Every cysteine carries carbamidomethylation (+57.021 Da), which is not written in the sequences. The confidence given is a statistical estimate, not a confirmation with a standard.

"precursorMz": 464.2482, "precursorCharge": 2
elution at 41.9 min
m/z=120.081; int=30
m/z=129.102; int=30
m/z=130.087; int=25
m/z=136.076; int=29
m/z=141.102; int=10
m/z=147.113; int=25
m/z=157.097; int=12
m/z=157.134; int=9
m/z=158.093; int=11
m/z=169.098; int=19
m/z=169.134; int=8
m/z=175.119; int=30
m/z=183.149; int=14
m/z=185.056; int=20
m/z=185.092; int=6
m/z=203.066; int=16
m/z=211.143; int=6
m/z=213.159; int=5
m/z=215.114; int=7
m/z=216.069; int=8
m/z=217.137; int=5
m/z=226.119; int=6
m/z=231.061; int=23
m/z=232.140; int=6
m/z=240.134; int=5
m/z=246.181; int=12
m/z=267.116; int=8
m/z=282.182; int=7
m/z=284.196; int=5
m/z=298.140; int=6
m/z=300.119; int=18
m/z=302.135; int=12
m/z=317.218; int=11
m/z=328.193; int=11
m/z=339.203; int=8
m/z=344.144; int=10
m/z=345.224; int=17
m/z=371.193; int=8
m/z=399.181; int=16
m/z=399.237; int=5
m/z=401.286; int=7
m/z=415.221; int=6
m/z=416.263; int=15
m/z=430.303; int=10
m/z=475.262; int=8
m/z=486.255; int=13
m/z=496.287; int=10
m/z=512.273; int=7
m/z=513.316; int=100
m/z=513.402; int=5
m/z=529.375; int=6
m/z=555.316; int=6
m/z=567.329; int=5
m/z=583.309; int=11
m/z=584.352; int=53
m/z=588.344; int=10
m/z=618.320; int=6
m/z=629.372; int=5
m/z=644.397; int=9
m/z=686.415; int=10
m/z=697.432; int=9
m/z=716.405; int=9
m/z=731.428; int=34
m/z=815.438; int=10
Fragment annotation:
m/z 175.119: y1 +R
m/z 232.140: y2 +G
m/z 345.224: y3 +L
m/z 416.263: y4 +A
m/z 513.316: y5 +P
m/z 584.352: y6 +A
m/z 697.432: y7 +I
m/z 231.061: b2 +DD
m/z 344.144: b3 +I
m/z 158.093: y1-17
m/z 215.114: y2-17
m/z 399.237: y4-17
m/z 496.287: y5-17
m/z 567.329: y6-17
m/z 203.066: a2
m/z 240.134: internal-APA
m/z 282.182: internal-IAP
m/z 339.203: internal-PALG
Best hit: DDIAPALGR
How sure: very strong
PTMs: none
Molecular formula: C39H66N12O14
Matched intensity: 38%
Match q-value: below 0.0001
From protein: UDP-N-acetylmuramate--L-alanyl-gamma-D-glutamyl-meso-2,6-diaminoheptandioate ligase (mpl, B4F299)
Protein positions: 372-380
Taxon: Proteus mirabilis
Observed mass: 926.482 Da
Order not fixed by the main ion series: none
Probable co-eluting peptide: VPSDVLAVK (2+, m/z 464.28): y1 147.113, y2 246.181, y3 317.218, y4 430.303, y5 529.375, y6 644.397, y7 731.428

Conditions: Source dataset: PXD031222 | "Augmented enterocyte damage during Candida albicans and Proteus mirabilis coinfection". Species listed for the study: Candida albicans and Proteus mirabilis HI4320. Sample conditions: strain: HI4320; medium: KBM cell culture medium; treatment: none (unconditioned medium); time: 5 h. The digest was prepared with trypsin. Analysis was carried out on Q Exactive HF.